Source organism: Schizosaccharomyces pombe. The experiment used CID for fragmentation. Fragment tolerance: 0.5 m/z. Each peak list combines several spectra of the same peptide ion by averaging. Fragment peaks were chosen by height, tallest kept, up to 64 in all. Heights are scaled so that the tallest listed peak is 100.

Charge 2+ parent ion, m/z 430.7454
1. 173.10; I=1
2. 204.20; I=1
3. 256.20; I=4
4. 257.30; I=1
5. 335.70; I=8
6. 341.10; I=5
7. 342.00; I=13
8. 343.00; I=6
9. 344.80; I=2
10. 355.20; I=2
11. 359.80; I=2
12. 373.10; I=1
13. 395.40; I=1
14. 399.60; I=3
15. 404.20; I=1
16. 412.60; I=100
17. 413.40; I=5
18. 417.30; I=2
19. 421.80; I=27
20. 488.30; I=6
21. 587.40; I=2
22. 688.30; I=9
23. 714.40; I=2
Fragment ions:
y5: 488.30
y6 +V: 587.40
y7 +T: 688.30
b2 +AT: 173.10
b8: 714.40
y7-H2O++: 335.70
b3-H2O: 256.20
b4-H2O: 355.20
prec-H2O++: 421.80
Putative peptide: ATTVAQAAK
Confidence in the match: 0.99
Modified residues: none
Elemental formula: C36H65N11O13
Protein match: Probable pre-mRNA-splicing factor ATP-dependent RNA helicase prp43 (prp43, O42945)
Protein's organism: Schizosaccharomyces pombe